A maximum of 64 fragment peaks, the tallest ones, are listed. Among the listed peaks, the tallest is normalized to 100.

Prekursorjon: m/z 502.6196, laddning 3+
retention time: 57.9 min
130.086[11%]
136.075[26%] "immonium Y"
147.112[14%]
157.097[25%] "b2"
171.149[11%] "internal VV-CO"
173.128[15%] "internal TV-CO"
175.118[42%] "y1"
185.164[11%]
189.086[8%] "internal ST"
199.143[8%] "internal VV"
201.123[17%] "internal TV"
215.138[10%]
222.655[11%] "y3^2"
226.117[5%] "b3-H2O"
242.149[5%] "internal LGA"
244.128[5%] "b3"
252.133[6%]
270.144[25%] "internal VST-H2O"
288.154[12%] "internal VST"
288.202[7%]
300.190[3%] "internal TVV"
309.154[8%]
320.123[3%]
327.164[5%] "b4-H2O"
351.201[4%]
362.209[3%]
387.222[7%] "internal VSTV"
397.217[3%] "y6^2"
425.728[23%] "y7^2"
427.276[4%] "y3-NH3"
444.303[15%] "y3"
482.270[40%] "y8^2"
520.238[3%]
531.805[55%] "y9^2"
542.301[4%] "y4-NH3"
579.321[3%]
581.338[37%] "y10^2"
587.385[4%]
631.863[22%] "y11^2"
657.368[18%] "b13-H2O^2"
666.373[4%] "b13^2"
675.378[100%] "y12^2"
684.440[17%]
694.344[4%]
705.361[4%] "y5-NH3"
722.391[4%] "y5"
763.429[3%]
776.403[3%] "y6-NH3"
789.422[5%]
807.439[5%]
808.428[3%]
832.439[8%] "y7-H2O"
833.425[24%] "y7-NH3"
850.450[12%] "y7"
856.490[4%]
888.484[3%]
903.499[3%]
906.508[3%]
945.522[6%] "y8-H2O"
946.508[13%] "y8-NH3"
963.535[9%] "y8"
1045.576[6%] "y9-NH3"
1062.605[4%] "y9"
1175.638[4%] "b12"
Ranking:
#1 GVSTVVLGAYDLRR (confidence 99%)
Mods: none
Elemental formula: C66H112N20O20
Calculated monoisotopic mass: 1504.8362 Da
Intensity explained: 83%
Protein: Azurocidin (AZU1, P20160)
Location: 75-88
Species: Homo sapiens
Neutral mass: 1504.837 Da
Order not fixed by the main ion series: G1-V2, Y10-D11

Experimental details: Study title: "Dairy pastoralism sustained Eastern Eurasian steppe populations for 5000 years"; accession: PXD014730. The analysed material came from Homo sapiens. Sample conditions: material: dental calculus; extract: demineralized, SP3 protein extraction. Digested with trypsin. For these measurements the instrument was Q Exactive.